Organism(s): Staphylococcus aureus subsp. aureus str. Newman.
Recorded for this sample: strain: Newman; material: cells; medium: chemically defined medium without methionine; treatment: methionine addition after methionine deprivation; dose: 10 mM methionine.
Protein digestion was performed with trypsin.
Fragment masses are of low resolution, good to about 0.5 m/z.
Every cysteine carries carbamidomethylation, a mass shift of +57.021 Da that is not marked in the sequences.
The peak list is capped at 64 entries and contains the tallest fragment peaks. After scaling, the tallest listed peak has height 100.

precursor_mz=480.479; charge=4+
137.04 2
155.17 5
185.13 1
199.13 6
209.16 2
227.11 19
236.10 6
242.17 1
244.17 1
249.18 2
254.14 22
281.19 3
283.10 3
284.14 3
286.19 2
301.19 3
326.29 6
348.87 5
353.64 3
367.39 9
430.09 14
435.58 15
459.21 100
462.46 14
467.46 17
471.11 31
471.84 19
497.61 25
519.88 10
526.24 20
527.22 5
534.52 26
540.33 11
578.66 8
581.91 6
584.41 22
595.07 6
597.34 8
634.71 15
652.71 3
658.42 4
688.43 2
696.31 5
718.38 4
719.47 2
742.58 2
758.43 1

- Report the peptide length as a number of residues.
  17 residues long.

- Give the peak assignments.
  y12 3+ 459.21 | y13 3+ 497.61 | y10 2+ 584.41 | b5-H2O 526.24 | y11 3+ 435.58 | y14 3+ 540.33 | y9 2+ 519.88 | b3-NH3 284.14 | b3-H2O 283.10 | b3 301.19 | y1 185.13

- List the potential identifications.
  QGDQDAHEAIR[+10.0083]PSSTMR[+10.0083]
Conf.: firm

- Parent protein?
  DNA topoisomerase 1 (topA, Q06AK7), residues 336 to 352 (other genes whose proteins hold it: 2).

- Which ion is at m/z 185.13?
  At m/z 185.13: y1, corresponding to the last residue (R), charge 1+.

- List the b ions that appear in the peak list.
  b3.